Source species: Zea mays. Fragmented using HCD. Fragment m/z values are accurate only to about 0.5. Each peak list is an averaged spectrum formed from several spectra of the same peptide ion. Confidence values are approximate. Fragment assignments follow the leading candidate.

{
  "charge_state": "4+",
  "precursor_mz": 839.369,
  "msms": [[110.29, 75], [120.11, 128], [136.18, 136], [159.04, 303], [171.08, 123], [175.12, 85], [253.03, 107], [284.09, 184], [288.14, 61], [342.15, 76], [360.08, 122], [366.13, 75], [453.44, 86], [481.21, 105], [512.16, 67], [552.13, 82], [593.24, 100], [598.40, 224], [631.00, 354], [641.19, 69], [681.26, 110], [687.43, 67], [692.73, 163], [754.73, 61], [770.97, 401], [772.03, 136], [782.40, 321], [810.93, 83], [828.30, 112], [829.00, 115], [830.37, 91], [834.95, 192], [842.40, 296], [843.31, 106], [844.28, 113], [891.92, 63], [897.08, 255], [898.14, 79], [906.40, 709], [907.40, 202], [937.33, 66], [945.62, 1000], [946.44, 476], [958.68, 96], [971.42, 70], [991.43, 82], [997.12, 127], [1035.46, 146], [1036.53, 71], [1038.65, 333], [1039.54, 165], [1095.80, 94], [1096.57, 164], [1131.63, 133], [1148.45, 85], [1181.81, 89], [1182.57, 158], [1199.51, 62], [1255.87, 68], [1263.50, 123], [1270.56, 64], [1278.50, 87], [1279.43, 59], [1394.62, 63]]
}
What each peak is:
175.12  y1 +R
593.24  y5
1270.56  y11
829.00  y14^2 +DN[Deamidated]R
945.62  y16^2 +PH
631.00  y16^3
1038.65  y17^2 +W
1096.57  y18^2 +D
1182.57  y20^2 +TA
1255.87  y21^2 +F
997.12  y25^3
366.13  b3 +LDH
481.21  b4 +D
552.13  b5 +A
681.26  b6 +E
844.28  b7 +Y
991.43  b8 +F
1278.50  b11 +TAD
342.15  y3-NH3
834.95  precursor-H2O^4
110.29  imm H
120.11  imm F
136.18  imm Y
159.04  imm W
1279.43  b11+i
Peptide: LDHDAEYFTADWPHDN[Deamidated]RPC[Carbamidomethyl]SFSVYAPSR, 99%
Modified residues: deamidation on N16 and carbamidomethylation on C19
Molecular formula: C149H204N40O48S
Theoretical neutral mass: 3353.4472 Da
Share of listed intensity explained: 41%
Bonds covered: 13 of 27
Order not shown by the fragments: L1-H3, T9-A10, P13-H14, D15-R17, P18-V23, Y24-S27